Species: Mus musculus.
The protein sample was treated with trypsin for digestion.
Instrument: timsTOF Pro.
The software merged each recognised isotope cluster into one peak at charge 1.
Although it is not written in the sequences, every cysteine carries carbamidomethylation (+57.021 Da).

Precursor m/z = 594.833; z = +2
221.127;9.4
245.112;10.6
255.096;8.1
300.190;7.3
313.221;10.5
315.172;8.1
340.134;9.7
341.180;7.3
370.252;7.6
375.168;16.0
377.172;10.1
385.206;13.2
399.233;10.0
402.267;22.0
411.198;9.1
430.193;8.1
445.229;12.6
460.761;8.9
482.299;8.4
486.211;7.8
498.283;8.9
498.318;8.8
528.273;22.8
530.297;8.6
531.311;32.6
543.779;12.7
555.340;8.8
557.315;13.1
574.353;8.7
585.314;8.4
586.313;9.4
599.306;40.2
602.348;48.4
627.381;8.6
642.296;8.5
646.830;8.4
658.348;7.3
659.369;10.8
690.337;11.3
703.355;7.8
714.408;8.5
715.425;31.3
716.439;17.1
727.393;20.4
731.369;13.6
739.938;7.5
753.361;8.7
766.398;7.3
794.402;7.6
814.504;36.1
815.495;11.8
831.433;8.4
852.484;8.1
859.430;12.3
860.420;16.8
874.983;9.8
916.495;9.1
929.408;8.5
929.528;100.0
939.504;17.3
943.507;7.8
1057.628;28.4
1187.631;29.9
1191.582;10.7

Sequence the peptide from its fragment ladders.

A neutral mass of 1187.651 Da follows from the precursor at m/z 594.833 with charge 2+.

Starting from water plus a proton (19.018), the y series reads from the C-terminus:
y(n) 402.267: +383.249 = a gap, not read here
y(n) 531.311: +129.044 = E
y(n) 602.348: +71.037 = A
y(n) 715.425: +113.077 = L/I
y(n) 814.504: +99.079 = V
y(n) 929.528: +115.024 = D
y(n) 1057.628: +128.100 = K
Whole peptide (MH+) minus the last y ion: 131.03 = M

With a proton (1.007) as the starting point, the b ladder from the N-terminus reads:
b(n) 375.168: +374.161 = a gap, not read here
b(n) 658.348: +283.180 = a gap, not read here

So far the sequence reads MKDVLAE[383.249 Da], with masses in place of the unread parts. L is written for L/I.

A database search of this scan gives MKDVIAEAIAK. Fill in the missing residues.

AIAK accounts for the 383.249 gap (calc. 383.253).
Whole peptide: calculated 1187.658 Da, measured 1187.651.

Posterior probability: 0.99
Fragment matches: 313.221 = y3-H2O, 375.168 = b3, 385.206 = b7-H2O++, 402.267 = y4, 531.311 = y5, 585.314 = y6-NH3, 586.313 = precursor-NH3++, 602.348 = y6, 658.348 = b6, 715.425 = y7, 814.504 = y8, 929.528 = y9, 1057.628 = y10